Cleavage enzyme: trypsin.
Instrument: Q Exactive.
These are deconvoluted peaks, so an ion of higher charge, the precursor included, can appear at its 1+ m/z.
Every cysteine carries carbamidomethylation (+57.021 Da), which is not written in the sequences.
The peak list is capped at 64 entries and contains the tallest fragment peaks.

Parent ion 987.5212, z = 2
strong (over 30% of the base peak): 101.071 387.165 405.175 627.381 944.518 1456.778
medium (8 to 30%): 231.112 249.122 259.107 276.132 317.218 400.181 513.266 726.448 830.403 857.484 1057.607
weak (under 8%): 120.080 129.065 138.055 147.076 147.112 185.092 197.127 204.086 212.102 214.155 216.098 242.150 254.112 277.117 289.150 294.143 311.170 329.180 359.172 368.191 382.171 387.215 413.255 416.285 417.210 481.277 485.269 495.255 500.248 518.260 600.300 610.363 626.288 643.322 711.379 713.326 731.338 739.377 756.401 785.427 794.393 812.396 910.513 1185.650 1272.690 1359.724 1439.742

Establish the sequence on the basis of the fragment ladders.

The precursor has m/z 987.5212 and charge 2+, which gives a neutral mass of 1973.028 Da.

y ladder, starting at 19.018 for water plus a proton, read from the C-terminus:
y1 147.112: +128.094 = K
y3 317.218: +170.106 = a mass that would fit A + V, or G + L/I
y4 416.285: +99.067 = V
y6 627.381: +211.096 = a mass that would fit N + P
y7 726.448: +99.067 = V
y8 857.484: +131.036 = M
y9 944.518: +87.034 = S
y10 1057.607: +113.089 = L/I
y11 1185.650: +128.043 = Q
y12 1272.690: +87.040 = S
y13 1359.724: +87.034 = S
y14 1456.778: +97.054 = P
Final y -> MH+: 517.26 = a gap of unknown composition

b ladder, starting at 1.007 for a proton, read from the N-terminus:
b2 277.117: +276.110 = a mass that would fit E + F
b3 405.175: +128.058 = Q
b4 518.260: +113.085 = L/I

Partial sequence: [276.110 Da]QLPSSQLSMV[211.096 Da]V[170.106 Da]K. L = Leu or Ile.

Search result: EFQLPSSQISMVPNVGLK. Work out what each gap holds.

Gap 276.110 -> EF (276.111)
Gap 211.096 -> PN (211.096)
Gap 170.106 -> GL (170.106)
Total: 1973.029 Da calculated, 1973.028 Da from the precursor.

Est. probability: 99%
Labelled peaks: y(6) = 627.381, y(14) = 1456.778, Q immonium = 101.071, b(3)-H2O = 387.165, b(3) = 405.175, y(9) = 944.518, b(2)-H2O = 259.107, int(PSSQ) = 400.181, y(7) = 726.448, int(PSSQI) = 513.266, y(10) = 1057.607, a(2) = 249.122, y(3) = 317.218, int(FQ) = 276.132, y(8) = 857.484, y(13) = 1359.724, int(PN) = 212.102, int(PNVGL) = 481.277, F immonium = 120.080, b(2) = 277.117, int(VPN) = 311.170, int(QL-CO) = 214.155, int(PS) = 185.092, b(4) = 518.260, y(1) = 147.112, y(4) = 416.285, int(PNVG) = 368.191, y(12) = 1272.690, int(VP) = 197.127, b(4)-H2O = 500.248, int(QL) = 242.150, int(SQ) = 216.098, y(11) = 1185.650, y(15) 2+ = 785.427, int(PSSQIS) = 600.300, int(SQI) = 329.180, y(14)-NH3 = 1439.742